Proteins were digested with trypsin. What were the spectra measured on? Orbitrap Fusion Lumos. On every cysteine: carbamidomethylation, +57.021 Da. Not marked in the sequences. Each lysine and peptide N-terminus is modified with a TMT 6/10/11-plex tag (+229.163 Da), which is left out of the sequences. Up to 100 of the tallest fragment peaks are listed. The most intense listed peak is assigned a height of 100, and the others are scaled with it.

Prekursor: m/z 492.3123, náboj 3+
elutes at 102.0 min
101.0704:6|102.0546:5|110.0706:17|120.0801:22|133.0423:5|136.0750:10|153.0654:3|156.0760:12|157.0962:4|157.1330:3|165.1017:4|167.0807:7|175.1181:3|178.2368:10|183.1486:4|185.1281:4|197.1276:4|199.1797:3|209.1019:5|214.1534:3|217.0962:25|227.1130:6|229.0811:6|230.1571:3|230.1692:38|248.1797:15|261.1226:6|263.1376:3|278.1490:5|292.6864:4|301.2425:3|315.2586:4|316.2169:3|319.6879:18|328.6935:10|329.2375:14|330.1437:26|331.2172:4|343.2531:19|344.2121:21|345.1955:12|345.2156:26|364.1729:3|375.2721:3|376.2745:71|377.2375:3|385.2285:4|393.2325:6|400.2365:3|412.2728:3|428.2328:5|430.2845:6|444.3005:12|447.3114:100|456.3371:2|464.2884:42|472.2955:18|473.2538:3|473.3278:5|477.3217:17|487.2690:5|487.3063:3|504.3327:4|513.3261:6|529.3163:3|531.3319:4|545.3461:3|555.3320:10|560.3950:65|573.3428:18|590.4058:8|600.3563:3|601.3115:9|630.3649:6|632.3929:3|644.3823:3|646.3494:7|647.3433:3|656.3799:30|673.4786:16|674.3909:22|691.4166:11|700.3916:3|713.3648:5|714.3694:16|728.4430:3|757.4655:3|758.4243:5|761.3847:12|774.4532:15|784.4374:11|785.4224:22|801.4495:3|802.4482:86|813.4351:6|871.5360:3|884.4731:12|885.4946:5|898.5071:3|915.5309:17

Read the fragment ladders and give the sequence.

The neutral mass of the precursor (m/z 492.3123, 3+) is 1473.915 Da.

For the y series, read from the C-terminus and start from water plus a proton (19.018):
y1 376.2745: +357.2567 = K(+229.16)
y2 447.3114: +71.0369 = A
y3 560.3950: +113.0836 = L/I
y4 673.4786: +113.0836 = L/I
Last y -> MH+ (whole peptide): 801.44 = residues not identified by this step

Reading from the N-terminal end, the b series starts at a proton (1.007):
b1 343.2531: +342.2458 = L/I with the terminal +229.16
b2 472.2955: +129.0424 = E
b3 573.3428: +101.0473 = T
b4 674.3909: +101.0481 = T
b5 802.4482: +128.0573 = Q
b6 915.5309: +113.0827 = L/I
Final b -> MH+ less water: 541.38 = residues not identified by this step

We match the spectrum to LETTQILAK, calculated mass 1473.917 Da. These steps cannot tell L from I.

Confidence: 99%
Peak assignments:
101.0704  imm. Q
102.0546  imm. E
157.1330  LA-CO internal
185.1281  LA internal
230.1692  intact tag
315.2586  a1
343.2531  b1
376.2745  y1
430.2845  y2-NH3
444.3005  a2
447.3114  y2
472.2955  b2
545.3461  a3
555.3320  b3-H2O
560.3950  y3
573.3428  b3
656.3799  b4-H2O
673.4786  y4
674.3909  b4
774.4532  a5
784.4374  b5-H2O
785.4224  b5-NH3
802.4482  b5
898.5071  b6-NH3
915.5309  b6